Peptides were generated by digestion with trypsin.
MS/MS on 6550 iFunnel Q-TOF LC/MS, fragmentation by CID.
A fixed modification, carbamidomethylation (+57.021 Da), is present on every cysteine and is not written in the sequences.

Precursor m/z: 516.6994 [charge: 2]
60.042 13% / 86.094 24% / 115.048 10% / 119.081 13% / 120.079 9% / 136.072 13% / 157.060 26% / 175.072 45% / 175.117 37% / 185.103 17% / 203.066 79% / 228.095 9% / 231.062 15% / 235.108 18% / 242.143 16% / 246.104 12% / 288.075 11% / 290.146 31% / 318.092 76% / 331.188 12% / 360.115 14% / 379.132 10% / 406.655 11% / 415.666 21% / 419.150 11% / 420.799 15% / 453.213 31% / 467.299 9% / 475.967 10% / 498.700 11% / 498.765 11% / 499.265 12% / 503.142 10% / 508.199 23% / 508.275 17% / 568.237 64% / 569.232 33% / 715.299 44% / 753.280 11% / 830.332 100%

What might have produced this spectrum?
{"SDDFDYDR": "almost certain, 99%"}

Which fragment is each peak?
imm. F at 120.079, a2 at 175.072, y1 at 175.117, b2 at 203.066, int. DD at 231.062, y2 at 290.146, b3 at 318.092, y6++ at 415.666, y3 at 453.213, y4 at 568.237, y5 at 715.299, y6 at 830.332

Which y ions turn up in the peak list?
y1, y2, y3, y4, y5 and y6.

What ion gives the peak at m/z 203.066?
The identity of the m/z 203.066 peak is b2: the first 2 residues (SD), charge 1+.

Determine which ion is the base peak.
m/z 830.332 is assigned as y6, that is, the last 6 residues (DFDYDR), charge 1+.

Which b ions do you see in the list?
b2 and b3.